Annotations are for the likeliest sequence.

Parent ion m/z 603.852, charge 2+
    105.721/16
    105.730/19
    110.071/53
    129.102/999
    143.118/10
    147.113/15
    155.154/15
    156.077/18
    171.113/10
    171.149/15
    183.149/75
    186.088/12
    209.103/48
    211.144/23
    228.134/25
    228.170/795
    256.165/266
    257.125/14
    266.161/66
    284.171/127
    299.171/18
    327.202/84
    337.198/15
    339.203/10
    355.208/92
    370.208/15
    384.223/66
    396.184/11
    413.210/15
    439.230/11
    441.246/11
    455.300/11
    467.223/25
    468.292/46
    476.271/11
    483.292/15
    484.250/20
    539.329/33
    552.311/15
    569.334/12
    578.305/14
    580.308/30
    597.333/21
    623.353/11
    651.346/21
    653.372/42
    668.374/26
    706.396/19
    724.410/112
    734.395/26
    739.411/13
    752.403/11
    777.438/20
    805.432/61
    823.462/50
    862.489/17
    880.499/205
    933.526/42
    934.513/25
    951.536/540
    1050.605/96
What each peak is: 147.11 is y1 +K | 284.17 is y2 +H | 355.21 is y3 +A | 468.29 is y4 +L | 539.33 is y5 +A | 653.37 is y6 +N | 724.41 is y7 +A | 880.50 is y9 +GV | 951.54 is y10 +A | 476.27 is y10++ | 1050.61 is y11 +V | 256.17 is b2 +(+57.02)-VV | 327.20 is b3 +A | 384.22 is b4 +G | 483.29 is b5 +V | 668.37 is b7 +AN | 739.41 is b8 +A | 266.16 is y2-H2O | 337.20 is y3-H2O | 934.51 is y10-NH3 | 651.35 is b7-NH3 | 129.10 is a1 | 228.17 is a2 | 455.30 is a5 | 143.12 is int. VA-CO | 171.11 is int. VA | 186.09 is int. AN | 209.10 is int. AH | 228.13 is int. VAG | 257.13 is int. ANA | 299.17 is int. NAL | 370.21 is int. ANAL | 110.07 is immonium H
Leading candidate: (+57.02)-VVAGVANALAHK (prob. 80%) / something unlisted (prob. 20%)
Measured neutral mass: 1205.689 Da

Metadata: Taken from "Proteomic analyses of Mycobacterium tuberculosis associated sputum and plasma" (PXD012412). Species listed for the study: Mycobacterium tuberculosis and Homo sapiens. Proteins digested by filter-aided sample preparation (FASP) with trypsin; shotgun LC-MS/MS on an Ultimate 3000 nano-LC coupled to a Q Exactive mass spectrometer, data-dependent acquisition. The sample: extract: FASP tryptic digest. The proteins were cleaved with trypsin. Spectra were recorded on Q Exactive using HCD fragmentation.